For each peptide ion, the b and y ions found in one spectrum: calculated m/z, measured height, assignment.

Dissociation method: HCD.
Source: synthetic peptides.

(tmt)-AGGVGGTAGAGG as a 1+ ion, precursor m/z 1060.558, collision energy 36
[
pic 261.119 intensité 5 y4
pic 301.207 intensité 48 b1
pic 358.229 intensité 33 b2
pic 415.250 intensité 100 b3
pic 514.319 intensité 78 b4
pic 571.340 intensité 44 b5
pic 628.362 intensité 55 b6
pic 729.409 intensité 73 b7
pic 800.446 intensité 47 b8
pic 857.468 intensité 54 b9
pic 928.505 intensité 22 b10
pic 985.526 intensité 10 b11
]

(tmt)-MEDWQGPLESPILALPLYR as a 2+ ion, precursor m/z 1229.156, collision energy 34
[
pic 175.119 intensité 16 y1
pic 361.211 intensité 21 b1
pic 490.253 intensité 20 b2
pic 548.319 intensité 57 y4
pic 605.280 intensité 100 b3
pic 661.403 intensité 16 y5
pic 732.440 intensité 10 y6
pic 791.360 intensité 24 b4
pic 845.524 intensité 10 y7
pic 919.418 intensité 53 b5
pic 976.440 intensité 29 b6
pic 1055.661 intensité 22 y9
pic 1142.693 intensité 33 y10
pic 1186.576 intensité 11 b8
pic 1271.736 intensité 6 y11
pic 1315.619 intensité 26 b9
pic 1402.651 intensité 17 b10
pic 1481.873 intensité 21 y13
pic 1538.894 intensité 41 y14
pic 1666.953 intensité 8 y15
pic 1853.032 intensité 10 y16
]

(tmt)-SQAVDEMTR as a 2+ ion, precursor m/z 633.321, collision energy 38
[
pic 175.119 intensité 57 y1
pic 276.167 intensité 7 y2
pic 317.202 intensité 25 b1
pic 407.207 intensité 41 y3
pic 445.261 intensité 27 b2
pic 516.298 intensité 37 b3
pic 536.250 intensité 100 y4
pic 615.366 intensité 28 b4
pic 651.277 intensité 8 y5
pic 730.393 intensité 88 b5
pic 821.382 intensité 8 y7
pic 859.436 intensité 60 b6
pic 949.441 intensité 14 y8
pic 990.476 intensité 15 b7
]

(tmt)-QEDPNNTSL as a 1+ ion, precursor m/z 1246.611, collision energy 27
[
pic 358.229 intensité 6 b1
pic 487.271 intensité 10 b2
pic 602.298 intensité 100 b3
pic 645.320 intensité 6 y6
pic 699.351 intensité 1 b4
pic 760.347 intensité 1 y7
pic 813.394 intensité 5 b5
pic 889.390 intensité 1 y8
pic 927.437 intensité 8 b6
pic 1028.485 intensité 10 b7
pic 1115.517 intensité 8 b8
]

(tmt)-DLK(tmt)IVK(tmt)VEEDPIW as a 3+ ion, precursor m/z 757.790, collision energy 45
[
pic 205.097 intensité 36 y1
pic 318.181 intensité 12 y2
pic 345.197 intensité 100 b1
pic 408.273 intensité 48 b3 2+
pic 415.234 intensité 6 y3
pic 458.281 intensité 28 b2
pic 464.815 intensité 40 b4 2+
pic 514.349 intensité 41 b5 2+
pic 692.978 intensité 25 b6 2+
pic 742.513 intensité 13 b7 2+
pic 807.034 intensité 12 b8 2+
pic 815.539 intensité 41 b3
pic 871.555 intensité 13 b9 2+
pic 928.623 intensité 25 b4
pic 929.069 intensité 25 b10 2+
pic 1027.692 intensité 14 b5
]

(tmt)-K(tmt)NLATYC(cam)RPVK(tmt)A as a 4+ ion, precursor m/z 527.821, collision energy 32
[
pic 294.218 intensité 26 b1 2+
pic 322.221 intensité 9 y4 2+
pic 351.239 intensité 22 b2 2+
pic 400.271 intensité 6 y5 2+
pic 407.781 intensité 31 b3 2+
pic 443.300 intensité 36 b4 2+
pic 447.313 intensité 34 y2
pic 480.287 intensité 18 y6 2+
pic 489.283 intensité 100 b8 3+
pic 493.824 intensité 51 b5 2+
pic 521.634 intensité 8 b9 3+
pic 546.381 intensité 11 y3
pic 575.355 intensité 47 b6 2+
pic 612.342 intensité 34 y8 2+
pic 643.434 intensité 86 y4
pic 647.861 intensité 40 y9 2+
pic 655.371 intensité 21 b7 2+
pic 761.424 intensité 25 y11 2+
]

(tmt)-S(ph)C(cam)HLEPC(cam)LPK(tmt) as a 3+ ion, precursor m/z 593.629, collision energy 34
[
pic 237.168 intensité 7 y2 2+
pic 347.633 intensité 29 b3 2+
pic 376.276 intensité 14 y1
pic 397.169 intensité 2 b1
pic 404.175 intensité 10 b4 2+
pic 422.252 intensité 11 y5 2+
pic 468.696 intensité 20 b5 2+
pic 473.328 intensité 100 y2
pic 517.222 intensité 4 b6 2+
pic 586.413 intensité 15 y3
pic 597.238 intensité 4 b7 2+
pic 694.258 intensité 11 b3
pic 746.443 intensité 6 y4
pic 807.342 intensité 3 b4
pic 843.496 intensité 22 y5
pic 936.385 intensité 7 b5
pic 972.539 intensité 1 y6
]

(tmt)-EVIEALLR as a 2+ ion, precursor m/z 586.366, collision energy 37
[
pic 175.119 intensité 89 y1
pic 288.203 intensité 6 y2
pic 359.213 intensité 35 b1
pic 401.287 intensité 3 y3
pic 458.281 intensité 29 b2
pic 472.324 intensité 42 y4
pic 571.365 intensité 26 b3
pic 601.367 intensité 10 y5
pic 700.408 intensité 64 b4
pic 714.451 intensité 19 y6
pic 771.445 intensité 100 b5
pic 813.519 intensité 35 y7
pic 884.529 intensité 69 b6
pic 997.613 intensité 17 b7
]

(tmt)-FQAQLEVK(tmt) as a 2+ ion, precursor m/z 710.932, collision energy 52
[
pic 376.276 intensité 39 y1
pic 377.239 intensité 100 b1
pic 475.344 intensité 14 y2
pic 505.297 intensité 74 b2
pic 576.334 intensité 29 b3
pic 604.387 intensité 5 y3
pic 704.393 intensité 25 b4
pic 717.471 intensité 3 y4
pic 817.477 intensité 3 b5
pic 946.520 intensité 2 b6
]

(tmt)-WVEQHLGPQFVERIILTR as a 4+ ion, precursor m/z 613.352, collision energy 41
[
pic 175.119 intensité 47 y1
pic 276.167 intensité 8 y2
pic 386.264 intensité 12 y6 2+
pic 389.251 intensité 12 y3
pic 416.250 intensité 41 b1
pic 455.243 intensité 27 b5 2+
pic 500.319 intensité 4 y8 2+
pic 502.335 intensité 10 y4
pic 511.785 intensité 4 b6 2+
pic 515.318 intensité 47 b2
pic 540.295 intensité 8 b7 2+
pic 573.853 intensité 8 y9 2+
pic 615.419 intensité 10 y5
pic 637.883 intensité 8 y10 2+
pic 644.361 intensité 78 b3
pic 652.851 intensité 4 b9 2+
pic 686.409 intensité 27 y11 2+
pic 714.920 intensité 96 y12 2+
pic 771.462 intensité 47 y13 2+
pic 772.419 intensité 100 b4
pic 839.991 intensité 6 y14 2+
pic 909.478 intensité 4 b5
]